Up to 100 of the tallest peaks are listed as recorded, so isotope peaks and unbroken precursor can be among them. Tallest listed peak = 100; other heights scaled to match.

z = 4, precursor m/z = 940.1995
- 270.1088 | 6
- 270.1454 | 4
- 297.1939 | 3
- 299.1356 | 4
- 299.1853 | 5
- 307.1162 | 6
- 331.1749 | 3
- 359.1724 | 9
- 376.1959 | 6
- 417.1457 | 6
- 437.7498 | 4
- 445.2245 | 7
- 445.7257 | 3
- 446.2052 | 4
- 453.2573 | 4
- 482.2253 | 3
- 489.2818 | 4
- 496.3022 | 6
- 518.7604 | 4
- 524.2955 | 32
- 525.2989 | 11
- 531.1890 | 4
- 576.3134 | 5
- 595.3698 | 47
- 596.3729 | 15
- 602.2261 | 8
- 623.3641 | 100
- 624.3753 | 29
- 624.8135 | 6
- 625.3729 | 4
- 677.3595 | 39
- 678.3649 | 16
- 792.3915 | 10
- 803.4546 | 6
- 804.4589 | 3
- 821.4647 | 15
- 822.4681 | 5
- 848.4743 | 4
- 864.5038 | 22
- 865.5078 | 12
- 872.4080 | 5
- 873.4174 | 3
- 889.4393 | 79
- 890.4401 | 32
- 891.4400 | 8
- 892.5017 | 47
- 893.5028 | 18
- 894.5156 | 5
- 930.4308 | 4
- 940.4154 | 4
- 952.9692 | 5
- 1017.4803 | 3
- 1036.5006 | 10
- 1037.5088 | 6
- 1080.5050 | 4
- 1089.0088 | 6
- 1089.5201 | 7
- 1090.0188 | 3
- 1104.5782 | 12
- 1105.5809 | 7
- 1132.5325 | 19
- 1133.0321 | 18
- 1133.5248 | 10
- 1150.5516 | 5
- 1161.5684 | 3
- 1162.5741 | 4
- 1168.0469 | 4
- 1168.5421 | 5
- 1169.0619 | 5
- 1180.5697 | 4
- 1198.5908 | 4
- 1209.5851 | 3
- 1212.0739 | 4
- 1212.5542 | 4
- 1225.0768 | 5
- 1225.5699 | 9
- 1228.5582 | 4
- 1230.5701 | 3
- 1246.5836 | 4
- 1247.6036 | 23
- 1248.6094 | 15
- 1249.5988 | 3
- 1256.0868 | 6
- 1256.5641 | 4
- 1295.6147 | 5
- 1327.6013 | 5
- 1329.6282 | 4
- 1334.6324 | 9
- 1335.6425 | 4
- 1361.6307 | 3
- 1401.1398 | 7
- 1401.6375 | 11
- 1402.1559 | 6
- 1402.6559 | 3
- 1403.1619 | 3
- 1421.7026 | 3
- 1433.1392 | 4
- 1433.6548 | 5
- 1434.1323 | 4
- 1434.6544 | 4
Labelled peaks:
376.20	y3
489.28	y4
576.31	y5
677.36	y6
792.39	y7
889.44	y8
445.22	y8^2+
1036.50	y9
518.76	y9^2+
1150.55	y10
1247.60	y11
1334.63	y12
1089.01	y21^2+
1132.53	y22^2+
1168.05	y23^2+
1225.57	y24^2+
1327.60	y26^2+
299.19	b3
453.26	b5
524.30	b6
623.36	b7
821.46	b9
892.50	b10
1104.58	b12
1212.55	b26^2+
1256.09	b27^2+
1361.63	b29^2+
359.17	y3-NH3
872.41	y8-NH3
1230.57	y11-NH3
1080.51	y21-NH3^2+
803.45	b9-H2O
437.75	b10-H2O^2+
1295.61	b28-H2O^2+
496.30	a6
595.37	a7
864.50	a10
270.11	int(PDG)
270.15	int(PTA)
299.14	int(SPN)
417.15	int(PDGM(+15.99))
446.21	int(SPNF)
482.23	int(PTAPD)
445.73	y8^2+ isotope
525.30	b6 isotope
596.37	a7 isotope
678.36	y6 isotope
804.46	b9-H2O isotope
822.47	b9 isotope
865.51	a10 isotope
873.42	y8-NH3 isotope
890.44	y8 isotope
891.44	y8 2nd isotope
893.50	b10 isotope
1037.51	y9 isotope
1089.52	y21^2+ isotope
1090.02	y21^2+ 2nd isotope
1105.58	b12 isotope
1133.03	y22^2+ isotope
1133.52	y22^2+ 2nd isotope
1168.54	y23^2+ isotope
1248.61	y11 isotope
1335.64	y12 isotope
Sequence: RAAPGAVPTAPDGM(+15.99)N(+0.98)ASGSEGREAGVSPNFPDTSLSNR
Conf.: fair
Close rivals: RAAPGAVPTAPDGM(+15.99)NASGSEGREAGVSPNFPDTSLSNR with an M+1 precursor (speculative)
Protein: Peptidoglycan-associated protein (pal, A0A0K2GHI3); Protein positions: 45-82; Measured neutral mass: 3756.769 Da

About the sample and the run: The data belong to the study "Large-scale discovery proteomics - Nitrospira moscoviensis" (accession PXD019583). The sample under study is from Nitrospira moscoviensis. The sample: strain: M-1; genome: NZ_CP011801.1; material: cells; medium: NOB mineral salts medium with nitrite; setting: membrane bioreactor, steady state; extract: membrane protein fraction (DDM solubilised). Proteolysis: trypsin. The instrument in this experiment was Q Exactive.